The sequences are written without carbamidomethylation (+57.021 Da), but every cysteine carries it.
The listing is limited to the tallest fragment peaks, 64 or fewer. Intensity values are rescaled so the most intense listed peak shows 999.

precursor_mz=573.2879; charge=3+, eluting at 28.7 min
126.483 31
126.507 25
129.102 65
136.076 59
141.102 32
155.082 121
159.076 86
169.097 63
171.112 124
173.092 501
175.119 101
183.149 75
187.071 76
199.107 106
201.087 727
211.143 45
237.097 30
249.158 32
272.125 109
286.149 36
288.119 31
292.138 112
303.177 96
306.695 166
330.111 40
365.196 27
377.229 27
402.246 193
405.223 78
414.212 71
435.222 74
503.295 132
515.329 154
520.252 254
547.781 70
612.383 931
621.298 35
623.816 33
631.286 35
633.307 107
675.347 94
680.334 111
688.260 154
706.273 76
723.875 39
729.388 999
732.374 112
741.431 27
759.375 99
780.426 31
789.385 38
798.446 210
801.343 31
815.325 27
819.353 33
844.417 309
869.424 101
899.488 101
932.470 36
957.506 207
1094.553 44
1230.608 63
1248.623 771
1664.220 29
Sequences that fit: {"AEAPTPGHLDPETVQR": "99%"}
Modifications: none
Calculated monoisotopic mass: 1716.8431 Da
Precursor mass error: -0.7 ppm
Explained intensity: 62%
Protein match: MIF4G domain-containing protein (SMACR_02142, A0A8S8ZRA9)
Residues: 991-1006
Observed mass: 1716.842 Da
Peak identities: y6 (729.39), y11 (1248.62), b2 (201.09), a2 (173.09), y7 (844.42), int. PGHLD (520.25), y8 (957.51), y3 (402.25), y4 (503.30), int. PT-28 (171.11), int. PG (155.08), int. PGH (292.14), b3 (272.13), int. PT (199.11), y1 (175.12), y14(2+) (759.38), y2 (303.18), y12(2+) (675.35), int. PGHL (405.22), y9(2+) (547.78), y11-18 (1230.61), int. AP (169.10), y9 (1094.55), y13(2+) (723.88), y2-17 (286.15), int. AP-28 (141.10), y6(2+) (365.20)
Likely co-fragmented peptide: EAM(+15.99)KDDITGEPLVQR, 3+, precursor 573.29. Ions: y4 (515.33), y5 (612.38), b6 (706.27), y7 (798.45), b7 (819.35)

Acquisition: Taxonomy: Sordaria macrospora. Peptides were produced with trypsin as the protease.